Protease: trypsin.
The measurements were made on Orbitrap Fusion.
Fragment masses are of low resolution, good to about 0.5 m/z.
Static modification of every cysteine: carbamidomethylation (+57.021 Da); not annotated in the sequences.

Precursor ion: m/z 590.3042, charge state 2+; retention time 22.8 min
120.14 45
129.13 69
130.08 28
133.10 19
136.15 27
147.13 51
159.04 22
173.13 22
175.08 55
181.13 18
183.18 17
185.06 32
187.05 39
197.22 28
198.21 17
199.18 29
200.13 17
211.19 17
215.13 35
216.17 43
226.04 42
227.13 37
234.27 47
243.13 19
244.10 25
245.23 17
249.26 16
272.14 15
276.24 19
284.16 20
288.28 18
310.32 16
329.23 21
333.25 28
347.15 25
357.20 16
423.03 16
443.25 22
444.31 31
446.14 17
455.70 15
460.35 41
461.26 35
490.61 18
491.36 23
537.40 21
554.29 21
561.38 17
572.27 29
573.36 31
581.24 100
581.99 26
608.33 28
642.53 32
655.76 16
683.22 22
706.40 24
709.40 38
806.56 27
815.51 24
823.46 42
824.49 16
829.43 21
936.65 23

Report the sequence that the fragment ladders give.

The precursor appears at m/z 590.3042 with charge 2+; its neutral mass is 1178.594 Da.

y ions read from the C-terminal end; the starting point is water plus a proton (19.018):
y1 147.13: +128.11 = K/Q
y2 234.27: +87.14 = S
y3 333.25: +98.98 = V
y5 608.33: +275.08 = possibly C(+57.02) + D, or F + K/Q, or K/Q + M(+15.99) (order not shown)
y6 709.40: +101.07 = T
y7 823.46: +114.06 = N
y8 936.65: +113.19 = L/I
MH+ minus the last y ion: 242.95 = possibly D + K/Q, or E + N, or G + W, or R + S (order not shown)

b ladder, starting at 1.007 for a proton, read from the N-terminus:
b2 244.10: +243.09 = possibly D + K/Q, or E + N, or G + W, or R + S (order not shown)
b3 357.20: +113.10 = L/I
b5 572.27: +215.07 = possibly K/Q + S, or N + T (order not shown)

Sequence with mass gaps: [gap 243.09]LNT[gap 275.08]VS(K/Q). Mass does not tell L from I, so L stands for either.

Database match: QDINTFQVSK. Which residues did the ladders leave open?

243.09 = QD (calculated 243.086)
275.08 = FQ (calculated 275.127)
Calculated mass 1178.593 Da; observed 1178.594 Da.

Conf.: very high
Fragment matches: 147.13 y1 +K, 234.27 y2 +S, 333.25 y3 +V, 608.33 y5 +FQ, 709.40 y6 +T, 823.46 y7 +N, 936.65 y8 +I, 244.10 b2 +QD, 357.20 b3 +I, 572.27 b5 +NT, 129.13 y1-H2O, 226.04 b2-H2O, 554.29 b5-H2O, 829.43 b7-H2O, 216.17 a2, 329.23 a3, 443.25 a4 or y4-H2O, 581.24 precursor-H2O(2+), 120.14 imm(F), 824.49 y7 M+1